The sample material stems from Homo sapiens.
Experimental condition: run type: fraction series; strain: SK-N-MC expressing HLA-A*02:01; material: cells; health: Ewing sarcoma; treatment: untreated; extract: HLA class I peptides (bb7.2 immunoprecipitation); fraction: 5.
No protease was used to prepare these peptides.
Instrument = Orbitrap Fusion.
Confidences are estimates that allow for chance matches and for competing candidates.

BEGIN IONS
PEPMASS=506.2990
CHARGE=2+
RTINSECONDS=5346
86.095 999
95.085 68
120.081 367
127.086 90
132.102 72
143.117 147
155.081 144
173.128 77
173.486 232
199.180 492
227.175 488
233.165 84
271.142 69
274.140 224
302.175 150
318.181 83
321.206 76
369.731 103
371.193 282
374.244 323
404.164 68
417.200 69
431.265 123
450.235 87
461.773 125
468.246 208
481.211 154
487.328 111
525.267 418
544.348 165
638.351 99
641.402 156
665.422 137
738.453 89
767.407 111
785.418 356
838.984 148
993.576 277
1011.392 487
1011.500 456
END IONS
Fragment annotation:
86.095	imm(L/I)
199.180	a2
227.175	b2
525.267	y6
120.081	imm(F)
785.418	y8
374.244	b3
371.193	y4
274.140	y3
468.246	y5
544.348	b5
641.402	b6
155.081	GP internal
431.265	IFIG internal
767.407	y8-H2O
487.328	b4
638.351	y7
127.086	GP-CO internal
738.453	b7
450.235	y5-H2O
318.181	FIG internal
Matches: {"IIFIGPPPSA": 0.99}
Molecular formula: C50H78N10O12 | Share of listed intensity explained: 64% | Backbone bonds with an ion: 6 of 9 | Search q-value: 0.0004 | Source protein: Methylcrotonoyl-CoA carboxylase subunit alpha, mitochondrial (MCCC1, Q96RQ3) | Species: Homo sapiens | Stretches of unproven order: P8-A10